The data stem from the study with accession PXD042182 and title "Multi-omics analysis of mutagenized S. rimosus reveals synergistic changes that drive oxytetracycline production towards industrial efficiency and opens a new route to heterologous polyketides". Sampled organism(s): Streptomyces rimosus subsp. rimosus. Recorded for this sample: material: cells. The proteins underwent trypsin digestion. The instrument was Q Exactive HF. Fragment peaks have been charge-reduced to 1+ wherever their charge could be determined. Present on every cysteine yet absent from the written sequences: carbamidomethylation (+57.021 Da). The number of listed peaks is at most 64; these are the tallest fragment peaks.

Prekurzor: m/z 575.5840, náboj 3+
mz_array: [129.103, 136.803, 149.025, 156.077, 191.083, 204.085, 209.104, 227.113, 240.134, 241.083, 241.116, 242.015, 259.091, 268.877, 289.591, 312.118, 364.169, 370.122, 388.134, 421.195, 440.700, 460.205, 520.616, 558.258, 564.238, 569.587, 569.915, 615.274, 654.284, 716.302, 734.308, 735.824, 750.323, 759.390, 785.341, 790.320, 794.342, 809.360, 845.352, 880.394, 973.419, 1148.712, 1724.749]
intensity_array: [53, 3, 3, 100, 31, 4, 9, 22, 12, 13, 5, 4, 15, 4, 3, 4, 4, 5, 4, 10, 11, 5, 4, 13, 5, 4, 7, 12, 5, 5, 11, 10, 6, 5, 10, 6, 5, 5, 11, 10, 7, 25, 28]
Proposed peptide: KEEEEAEAGHGHGHAH
Match probability: 99%
Runners-up: n/a
Modifications: none; Elemental formula: C70H101N25O27; Precursor error: +0.2 ppm; Intensity explained: 63%; Backbone bonds with an ion: 11 of 15; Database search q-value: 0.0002; Source protein: Chaperonin GroEL (groL2, A0ABY3Z609); Residues: 525-540; Organism: Streptomyces rimosus; Observed mass: 1723.730 Da
Matched peaks:
- y1, 156.077
- prec, 1724.749
- y2, 227.113
- EE internal, 259.091
- y5, 558.258
- EE-H2O internal, 241.083
- y6, 615.274
- b2-H2O, 240.134
- b7, 845.352
- y9²⁺, 440.700
- y14²⁺, 734.308
- y4, 421.195
- y9, 880.394
- b15²⁺, 785.341
- y2-H2O, 209.104
- prec-NH3³⁺, 569.915
- b9, 973.419
- b2-NH3, 241.116
- y8, 809.360
- b6, 716.302
- y3, 364.169
- prec-H2O³⁺, 569.587
- EEE internal, 388.134